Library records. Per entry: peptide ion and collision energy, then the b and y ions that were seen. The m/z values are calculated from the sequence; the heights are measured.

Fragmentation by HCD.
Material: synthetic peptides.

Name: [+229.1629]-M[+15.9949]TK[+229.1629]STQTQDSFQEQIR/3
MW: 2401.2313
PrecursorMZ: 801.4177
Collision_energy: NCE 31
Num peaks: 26
175.119 291 y1
377.206 42 b1
416.262 166 y3
418.259 83 b3(2+)
461.775 42 b4(2+)
512.299 83 b5(2+)
545.304 42 y4
576.328 208 b6(2+)
626.852 125 b7(2+)
673.363 83 y5
690.881 166 b8(2+)
748.395 999 b9(2+)
791.911 166 b10(2+)
820.431 83 y6
865.445 83 b11(2+)
907.463 708 y7
929.474 83 b12(2+)
963.000 458 y14(2+)
993.996 166 b13(2+)
1013.524 208 y15(2+)
1022.490 208 y8
1058.025 125 b14(2+)
1114.567 83 b15(2+)
1150.549 166 y9
1251.596 166 y10
1379.655 83 y11

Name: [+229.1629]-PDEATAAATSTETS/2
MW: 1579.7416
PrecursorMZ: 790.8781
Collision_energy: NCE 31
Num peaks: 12
106.050 109 y1
207.098 254 y2
442.250 91 b2
642.330 200 b4
743.377 218 b5
814.414 618 b6
885.452 999 b7
956.489 963 b8
1057.536 563 b9
1144.568 236 b10
1245.616 109 b11
1374.659 91 b12

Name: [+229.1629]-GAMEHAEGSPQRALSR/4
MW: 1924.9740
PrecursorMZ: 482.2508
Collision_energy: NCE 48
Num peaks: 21
175.119 320 y1
262.151 100 y2
287.192 200 b1
301.690 10 y5(2+)
358.229 999 b2
365.720 10 y6(2+)
375.235 80 y3
378.189 290 b5(2+)
413.708 60 b6(2+)
414.246 70 y7(2+)
446.272 200 y4
457.762 30 y8(2+)
478.229 30 b7(2+)
486.273 190 y9(2+)
489.269 669 b3
506.740 40 b8(2+)
550.794 100 y10(2+)
586.313 190 y11(2+)
618.312 779 b4
654.842 20 y12(2+)
755.371 20 b5

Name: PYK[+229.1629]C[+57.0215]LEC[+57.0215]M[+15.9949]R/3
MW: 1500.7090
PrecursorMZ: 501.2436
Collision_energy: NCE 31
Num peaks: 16
175.119 280 y1
261.123 346 b2
309.694 719 b3(2+)
322.154 27 y2
389.710 519 b4(2+)
442.675 40 y6(2+)
446.252 200 b5(2+)
482.185 213 y3
510.773 133 b6(2+)
590.788 27 b7(2+)
611.228 613 y4
618.381 200 b3
621.304 986 y7(2+)
702.835 999 y8(2+)
724.312 240 y5
884.342 266 y6

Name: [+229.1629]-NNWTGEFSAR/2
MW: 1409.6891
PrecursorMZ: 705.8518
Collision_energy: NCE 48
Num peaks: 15
175.119 999 y1
246.156 160 y2
333.188 110 y3
344.213 599 b1
458.256 649 b2
480.257 350 y4
609.299 30 y5
644.335 250 b3
666.321 110 y6
745.383 120 b4
767.368 110 y7
802.405 210 b5
931.447 180 b6
953.448 30 y8
1067.490 30 y9

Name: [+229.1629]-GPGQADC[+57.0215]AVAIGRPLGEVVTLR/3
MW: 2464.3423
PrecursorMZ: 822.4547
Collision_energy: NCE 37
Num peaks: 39
175.119 999 y1
287.192 460 b1
288.203 160 y2
384.244 20 b2
389.251 80 y3
441.266 100 b3
488.319 60 y4
492.298 40 y9(2+)
569.324 320 b4
587.388 230 y5
598.859 30 y11(2+)
640.362 160 b5
655.401 20 y12(2+)
690.920 40 y13(2+)
716.430 40 y6
740.454 20 y14(2+)
741.888 170 b13(2+)
755.389 559 b6
773.452 140 y7
775.972 30 y15(2+)
846.956 20 b15(2+)
855.988 350 y16(2+)
875.467 20 b16(2+)
886.536 60 y8
913.501 40 y17(2+)
915.419 100 b7
939.988 150 b17(2+)
949.020 40 y18(2+)
983.588 599 y9
986.456 310 b8
989.523 100 b18(2+)
1039.057 50 b19(2+)
1085.525 150 b9
1089.581 60 b20(2+)
1090.086 270 y21(2+)
1146.123 100 b21(2+)
1196.711 20 y11
1269.646 40 b11
1326.667 30 b12

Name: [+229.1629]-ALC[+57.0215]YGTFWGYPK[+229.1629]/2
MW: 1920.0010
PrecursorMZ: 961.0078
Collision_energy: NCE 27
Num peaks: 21
301.207 140 b1
376.276 40 y1
414.291 180 b2
473.328 999 y2
574.322 160 b3
636.392 100 y3
693.413 260 y4
737.385 130 b4
794.407 60 b5
879.493 180 y5
895.455 110 b6
1026.561 80 y6
1042.523 180 b7
1127.609 30 y7
1184.630 80 y8
1228.602 90 b8
1285.624 70 b9
1347.693 50 y9
1448.687 170 b10
1507.724 30 y10
1620.808 20 y11

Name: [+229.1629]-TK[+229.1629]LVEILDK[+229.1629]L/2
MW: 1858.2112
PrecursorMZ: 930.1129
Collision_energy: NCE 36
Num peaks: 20
331.218 80 b1
489.360 999 y2
515.339 30 b5(2+)
571.881 30 b6(2+)
604.387 120 y3
685.937 60 b8(2+)
688.476 200 b2
717.471 140 y4
765.008 90 y9(2+)
801.560 180 b3
830.555 130 y5
864.566 290 b9(2+)
900.628 160 b4
959.597 150 y6
1029.671 300 b5
1058.666 80 y7
1142.755 150 b6
1171.750 90 y8
1255.839 110 b7
1370.866 579 b8

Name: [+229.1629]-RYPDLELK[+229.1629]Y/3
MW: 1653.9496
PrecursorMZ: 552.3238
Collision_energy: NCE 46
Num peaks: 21
182.081 30 y1
193.639 280 b1(2+)
275.171 40 b2(2+)
323.697 70 b3(2+)
381.211 999 b4(2+)
386.271 350 b1
437.753 80 b5(2+)
502.274 230 b6(2+)
539.339 460 y2
549.335 60 b2
558.816 40 b7(2+)
646.387 60 b3
652.423 260 y3
761.414 470 b4
781.466 130 y4
874.498 80 b5
894.550 110 y5
1003.541 270 b6
1009.577 30 y6
1106.630 30 y7
1116.625 60 b7

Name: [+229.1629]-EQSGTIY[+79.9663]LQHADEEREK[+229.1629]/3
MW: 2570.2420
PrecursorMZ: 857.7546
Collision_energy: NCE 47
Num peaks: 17
331.213 719 y3(2+)
359.213 749 b1
376.276 549 y1
395.735 170 y4(2+)
460.256 120 y5(2+)
487.271 480 b2
505.318 360 y2
574.303 210 b3
621.817 120 y8(2+)
631.325 410 b4
732.373 999 b5
845.457 579 b6
919.505 310 y5
1034.532 130 y6
1088.486 260 b7
1105.569 200 y7
1242.628 140 y8

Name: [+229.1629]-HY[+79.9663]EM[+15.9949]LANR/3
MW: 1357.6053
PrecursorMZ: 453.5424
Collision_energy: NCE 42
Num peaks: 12
175.119 280 y1
184.118 100 b1(2+)
289.162 120 y2
305.633 270 b2(2+)
360.199 460 y3
367.229 999 b1
370.154 360 b3(2+)
443.672 70 b4(2+)
473.283 260 y4
610.259 110 b2
620.318 10 y5
739.301 100 b3